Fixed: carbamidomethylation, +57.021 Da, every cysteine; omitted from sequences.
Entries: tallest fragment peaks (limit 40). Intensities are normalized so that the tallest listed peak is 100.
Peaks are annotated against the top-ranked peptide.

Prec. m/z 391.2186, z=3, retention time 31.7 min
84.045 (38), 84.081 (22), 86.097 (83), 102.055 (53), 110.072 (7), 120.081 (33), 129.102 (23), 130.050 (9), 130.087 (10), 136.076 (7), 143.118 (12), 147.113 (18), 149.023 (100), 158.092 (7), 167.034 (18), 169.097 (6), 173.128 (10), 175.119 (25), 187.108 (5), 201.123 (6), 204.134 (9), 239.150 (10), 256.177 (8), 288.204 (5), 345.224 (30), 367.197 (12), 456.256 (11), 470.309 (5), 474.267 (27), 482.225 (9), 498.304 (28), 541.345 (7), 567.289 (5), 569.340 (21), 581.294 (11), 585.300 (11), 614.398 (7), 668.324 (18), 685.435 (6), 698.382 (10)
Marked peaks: imm E-H2O at 84.045, imm L/I at 86.097, imm E at 102.055, b(2)-NH3²⁺ at 120.081, y(1)-NH3 at 158.092, y(1) at 175.119, b(2)-NH3 at 239.150, b(2) at 256.177, y(2) at 288.204, y(3) at 345.224, y(4)-H2O at 456.256, a(4) at 470.309, y(4) at 474.267, b(4) at 498.304, a(5) at 541.345, b(5) at 569.340, y(5)-H2O at 585.300, b(6) at 698.382
Proposed peptide: VRLEAEEGLR (prob. 99%)
Chemical formula: C49H86N16O17 | Bonds covered: 7 of 9 | Protein match: Polyribonucleotide nucleotidyltransferase 1, mitochondrial (LOC127379393, A0A8P4GA33) | Measured neutral mass: 1170.634 Da

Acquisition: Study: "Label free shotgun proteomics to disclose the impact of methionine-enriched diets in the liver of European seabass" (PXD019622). The sample was sourced from Dicentrarchus labrax. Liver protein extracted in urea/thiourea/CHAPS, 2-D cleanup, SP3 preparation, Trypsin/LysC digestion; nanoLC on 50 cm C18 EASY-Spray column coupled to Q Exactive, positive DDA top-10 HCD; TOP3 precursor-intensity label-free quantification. Sample conditions: material: liver; time: 85 days of feeding. Enzyme: trypsin. Acquired on Q Exactive.